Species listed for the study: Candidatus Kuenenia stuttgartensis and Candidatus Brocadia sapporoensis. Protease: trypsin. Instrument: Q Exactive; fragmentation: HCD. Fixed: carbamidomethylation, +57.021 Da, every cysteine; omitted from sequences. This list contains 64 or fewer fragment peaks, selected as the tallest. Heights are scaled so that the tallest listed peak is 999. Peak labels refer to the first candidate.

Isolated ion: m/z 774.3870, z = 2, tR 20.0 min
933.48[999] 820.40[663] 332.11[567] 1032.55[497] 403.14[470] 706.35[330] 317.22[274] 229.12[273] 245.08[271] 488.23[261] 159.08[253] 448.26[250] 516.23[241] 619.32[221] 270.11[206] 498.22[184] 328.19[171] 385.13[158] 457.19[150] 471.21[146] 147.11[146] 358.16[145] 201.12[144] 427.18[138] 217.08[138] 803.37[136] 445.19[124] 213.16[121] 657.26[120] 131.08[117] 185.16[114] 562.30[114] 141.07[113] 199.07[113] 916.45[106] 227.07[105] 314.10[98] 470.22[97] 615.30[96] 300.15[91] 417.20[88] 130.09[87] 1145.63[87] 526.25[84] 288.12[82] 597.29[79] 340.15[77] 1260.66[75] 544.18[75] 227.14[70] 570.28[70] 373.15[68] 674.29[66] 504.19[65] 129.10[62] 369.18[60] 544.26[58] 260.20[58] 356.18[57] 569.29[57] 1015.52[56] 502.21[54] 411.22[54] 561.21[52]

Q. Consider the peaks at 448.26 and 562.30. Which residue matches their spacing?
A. Observed 114.04, residue mass 114.04, matched to asparagine (N).

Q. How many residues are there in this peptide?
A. The peptide is 15 residues long.

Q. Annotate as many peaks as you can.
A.
ion	m/z
y1 +K	147.11
y2 +I	260.20
y3 +G	317.22
y4 +M	448.26
y5 +N	562.30
y6 +G	619.32
y7 +S	706.35
y8 +N	820.40
y9 +I	933.48
y10 +V	1032.55
y11 +L	1145.63
y12 +D	1260.66
b2 +AS	159.08
b3 +E	288.12
b4 +D	403.14
b5 +L	516.23
b6 +V	615.30
y1-H2O	129.10
y1-NH3	130.09
y8-NH3	803.37
y9-NH3	916.45
y10-NH3	1015.52
b2-H2O	141.07
b3-H2O	270.11
b4-H2O	385.13
b5-H2O	498.22
b6-H2O	597.29
a2	131.08
a5	488.23
int LV-CO	185.16
int SE-H2O	199.07
int DL-CO	201.12
int LV	213.16
int SE	217.08
int ED-H2O	227.07
int DL	229.12
int ED	245.08
int SED-H2O	314.10
int DLV	328.19
int SED	332.11
int EDL-H2O	340.15
int EDL	358.16
int NSGN	373.15
int SEDL	445.19

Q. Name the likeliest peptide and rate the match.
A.
- ASEDLVINSGNMGIK, 0.99

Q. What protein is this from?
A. Rhamnogalacturonan lyase domain-containing protein (kustd1713, Q1PZE4, Kuenenia stuttgartiensis), residues 80 to 94; it is shared, with other genes numbering 1.

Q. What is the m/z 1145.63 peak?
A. The peak at m/z 1145.63 belongs to y11, i.e. the last 11 residues (LVINSGNMGIK), charge 1+.